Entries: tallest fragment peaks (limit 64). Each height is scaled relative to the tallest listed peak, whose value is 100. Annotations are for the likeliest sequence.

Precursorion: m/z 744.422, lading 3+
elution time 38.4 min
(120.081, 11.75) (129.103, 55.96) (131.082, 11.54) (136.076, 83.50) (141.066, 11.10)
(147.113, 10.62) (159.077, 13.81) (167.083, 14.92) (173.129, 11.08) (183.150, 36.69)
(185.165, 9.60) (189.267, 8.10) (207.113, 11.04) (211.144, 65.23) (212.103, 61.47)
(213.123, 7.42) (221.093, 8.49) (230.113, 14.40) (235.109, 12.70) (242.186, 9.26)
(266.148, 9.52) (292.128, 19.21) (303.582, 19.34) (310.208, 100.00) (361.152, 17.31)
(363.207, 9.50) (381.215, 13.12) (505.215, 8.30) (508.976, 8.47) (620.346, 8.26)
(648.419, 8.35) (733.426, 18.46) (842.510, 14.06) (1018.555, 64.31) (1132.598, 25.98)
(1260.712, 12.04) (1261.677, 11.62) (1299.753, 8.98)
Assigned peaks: 147.11: y1 +K, 381.22: y3 +AY, 733.43: y7, 1018.56: y10 +PTS, 1132.60: y11 +N, 1260.71: y12 +K, 159.08: b2 +AS, 230.11: b3 +A, 129.10: y1-H2O, 141.07: b2-H2O, 212.10: b3-H2O, 131.08: a2, 183.15: int(PL-CO), 207.11: int(AY-CO), 211.14: int(PL), 221.09: int(YG), 235.11: int(AY), 242.19: int(IK), 292.13: int(AYG), 136.08: immonium Y
Leading candidate: ASAYGVPLVIKNPTSPAAIAYK
Confidence: 90%
PTMs: none
Cleavages seen: 8 of 21
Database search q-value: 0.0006
Precursor neutral mass: 2230.244 Da
Order not shown by the fragments: A1-S2, Y4-I10, P13-S15, P16-I19, A20-Y21

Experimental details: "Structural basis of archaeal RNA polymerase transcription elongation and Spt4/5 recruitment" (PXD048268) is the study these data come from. Sample: Pyrococcus furiosus. Protein cleavage by trypsin. Data were collected on Q Exactive HF.